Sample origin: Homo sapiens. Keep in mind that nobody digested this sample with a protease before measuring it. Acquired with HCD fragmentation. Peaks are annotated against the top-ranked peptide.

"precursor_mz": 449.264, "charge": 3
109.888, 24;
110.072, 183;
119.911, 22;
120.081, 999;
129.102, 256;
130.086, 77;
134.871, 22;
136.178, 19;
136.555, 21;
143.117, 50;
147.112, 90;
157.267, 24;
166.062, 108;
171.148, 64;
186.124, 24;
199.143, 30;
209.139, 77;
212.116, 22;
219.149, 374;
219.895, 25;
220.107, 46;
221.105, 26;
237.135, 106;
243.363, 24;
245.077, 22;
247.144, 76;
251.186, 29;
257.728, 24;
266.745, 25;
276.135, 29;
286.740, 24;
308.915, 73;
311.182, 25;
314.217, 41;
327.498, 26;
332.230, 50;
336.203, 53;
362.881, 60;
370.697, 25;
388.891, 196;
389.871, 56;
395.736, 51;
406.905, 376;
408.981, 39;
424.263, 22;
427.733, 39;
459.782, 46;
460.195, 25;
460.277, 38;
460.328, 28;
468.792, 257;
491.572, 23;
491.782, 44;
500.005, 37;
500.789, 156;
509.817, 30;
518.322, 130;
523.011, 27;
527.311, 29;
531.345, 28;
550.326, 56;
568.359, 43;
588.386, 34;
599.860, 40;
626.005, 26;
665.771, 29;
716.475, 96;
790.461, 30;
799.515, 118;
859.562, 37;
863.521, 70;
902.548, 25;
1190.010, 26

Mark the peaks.
- y1 +K, 147.112
- y3 +GK, 332.230
- y4 +K, 460.328
- y5 +Q, 588.386
- y6 +K, 716.475
- y7 +M(+15.99), 863.521
- y8 2+ +H, 500.789
- y9 2+ +V, 550.326
- y10 2+ +V, 599.860
- b2 +FV, 247.144
- y1-H2O, 129.102
- y1-NH3, 130.086
- y3-H2O, 314.217
- y7-CH4SO, 799.515
- y8-CH4SO 2+, 468.792
- y9-CH4SO 2+, 518.322
- b6-H2O 2+, 370.697
- a2, 219.149
- int. VV-CO, 171.148
- int. KG, 186.124
- int. VV, 199.143
- int. VH-CO, 209.139
- int. VH, 237.135
- int. VVH, 336.203
- Imm-H, 110.072
- Imm-F, 120.081

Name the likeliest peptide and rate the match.
FVVHM(+15.99)KQKGKK, very strong

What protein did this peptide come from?
Protein S100-A10 (S100A10, P60903), residues 87 to 97.

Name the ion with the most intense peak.
At m/z 120.081: Imm-F, corresponding to the immonium ion of phenylalanine.

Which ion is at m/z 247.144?
That peak, m/z 247.144, is b2: the first 2 residues (FV), charge 1+.